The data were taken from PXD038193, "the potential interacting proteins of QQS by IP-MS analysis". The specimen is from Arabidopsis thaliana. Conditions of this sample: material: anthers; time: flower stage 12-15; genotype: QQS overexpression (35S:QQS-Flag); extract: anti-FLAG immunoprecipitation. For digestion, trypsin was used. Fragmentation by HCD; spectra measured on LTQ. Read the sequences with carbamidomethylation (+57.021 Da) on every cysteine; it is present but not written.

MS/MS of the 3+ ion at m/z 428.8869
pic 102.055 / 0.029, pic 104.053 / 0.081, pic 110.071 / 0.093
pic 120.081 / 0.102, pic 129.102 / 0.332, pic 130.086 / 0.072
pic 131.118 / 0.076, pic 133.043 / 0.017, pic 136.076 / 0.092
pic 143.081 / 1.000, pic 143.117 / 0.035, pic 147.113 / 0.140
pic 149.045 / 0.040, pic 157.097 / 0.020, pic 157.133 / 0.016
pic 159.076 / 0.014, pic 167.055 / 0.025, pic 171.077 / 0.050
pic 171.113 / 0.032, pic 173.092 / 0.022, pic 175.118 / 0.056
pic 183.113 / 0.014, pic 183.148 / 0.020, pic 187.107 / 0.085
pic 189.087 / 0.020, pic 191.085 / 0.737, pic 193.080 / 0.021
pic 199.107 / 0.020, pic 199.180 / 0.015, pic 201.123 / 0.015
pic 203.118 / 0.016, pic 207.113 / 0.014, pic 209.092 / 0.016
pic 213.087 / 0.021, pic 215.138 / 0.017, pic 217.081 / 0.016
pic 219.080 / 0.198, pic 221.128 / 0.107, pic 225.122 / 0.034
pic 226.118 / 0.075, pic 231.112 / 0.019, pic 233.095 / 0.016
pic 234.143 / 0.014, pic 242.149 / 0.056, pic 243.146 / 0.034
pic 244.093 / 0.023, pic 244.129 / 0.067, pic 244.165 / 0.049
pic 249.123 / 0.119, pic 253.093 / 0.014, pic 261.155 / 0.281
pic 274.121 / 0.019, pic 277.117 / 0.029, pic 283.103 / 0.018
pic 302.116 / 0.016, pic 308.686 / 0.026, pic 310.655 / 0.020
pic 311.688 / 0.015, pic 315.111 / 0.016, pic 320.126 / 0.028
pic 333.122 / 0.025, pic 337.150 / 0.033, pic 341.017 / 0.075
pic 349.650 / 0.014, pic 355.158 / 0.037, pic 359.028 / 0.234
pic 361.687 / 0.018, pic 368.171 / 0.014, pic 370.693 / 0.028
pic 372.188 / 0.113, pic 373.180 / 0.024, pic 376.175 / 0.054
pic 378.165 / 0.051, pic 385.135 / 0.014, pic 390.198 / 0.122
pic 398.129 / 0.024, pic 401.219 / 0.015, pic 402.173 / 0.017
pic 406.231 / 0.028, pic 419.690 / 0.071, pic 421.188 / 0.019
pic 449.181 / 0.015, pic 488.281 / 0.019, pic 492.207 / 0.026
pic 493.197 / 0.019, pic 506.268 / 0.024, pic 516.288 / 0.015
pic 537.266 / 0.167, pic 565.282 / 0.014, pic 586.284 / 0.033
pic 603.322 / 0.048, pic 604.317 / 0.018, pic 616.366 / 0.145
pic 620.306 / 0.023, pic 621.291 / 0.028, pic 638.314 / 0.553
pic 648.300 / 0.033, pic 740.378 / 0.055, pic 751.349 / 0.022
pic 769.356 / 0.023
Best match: ICTAVHSNLNR (prob. 0.90)
Explained intensity: 6%
Cleavages seen: 6 of 10
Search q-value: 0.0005
Identified fragments: {"110.071": "imm H", "175.118": "y1", "740.378": "y6", "603.322": "y5", "586.284": "y10^2", "370.693": "y6^2", "506.268": "y9^2", "751.349": "b7-H2O", "274.121": "b2", "361.687": "y6-H2O^2", "133.043": "imm C(cam)", "516.288": "y4"}